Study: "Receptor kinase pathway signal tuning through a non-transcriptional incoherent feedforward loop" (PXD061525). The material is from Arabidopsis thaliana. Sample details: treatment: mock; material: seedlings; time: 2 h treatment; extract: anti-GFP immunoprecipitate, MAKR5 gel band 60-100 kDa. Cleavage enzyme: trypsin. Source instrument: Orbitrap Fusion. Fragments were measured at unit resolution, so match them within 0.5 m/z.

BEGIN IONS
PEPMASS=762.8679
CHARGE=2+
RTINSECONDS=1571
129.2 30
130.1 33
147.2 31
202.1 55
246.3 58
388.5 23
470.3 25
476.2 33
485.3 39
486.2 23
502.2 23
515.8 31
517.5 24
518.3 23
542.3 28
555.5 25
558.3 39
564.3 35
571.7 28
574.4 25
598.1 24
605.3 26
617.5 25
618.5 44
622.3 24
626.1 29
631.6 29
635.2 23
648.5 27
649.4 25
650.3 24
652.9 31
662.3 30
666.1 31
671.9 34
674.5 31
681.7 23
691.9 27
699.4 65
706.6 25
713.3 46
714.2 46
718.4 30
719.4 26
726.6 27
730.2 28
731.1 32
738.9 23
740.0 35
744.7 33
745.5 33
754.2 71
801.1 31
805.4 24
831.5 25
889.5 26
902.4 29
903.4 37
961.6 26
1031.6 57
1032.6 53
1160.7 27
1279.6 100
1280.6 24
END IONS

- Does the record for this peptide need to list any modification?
  No, there is none to report.

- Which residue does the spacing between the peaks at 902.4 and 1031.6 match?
  For a gap of 129.2, the match is glutamate (E), with residue mass 129.0.

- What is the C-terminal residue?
  It is lysine (K).

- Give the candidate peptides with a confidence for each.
  SNYEEALSRNDVK (confidence 99%)

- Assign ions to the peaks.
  {"y1": 147.2, "y2": 246.3, "y6": 718.4, "y7": 831.5, "y8": 902.4, "y9": 1031.6, "y10": 1160.7, "y11++": 662.3, "b2": 202.1, "b11": 1279.6, "y1-H2O": 129.2, "b4-H2O": 476.2, "b5-H2O": 605.3, "precursor-H2O++": 754.2, "b11 isotope": 1280.6}

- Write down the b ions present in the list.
  b2 and b11.

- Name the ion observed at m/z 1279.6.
  m/z 1279.6 represents b11, namely the first 11 residues (SNYEEALSRND), charge 1+.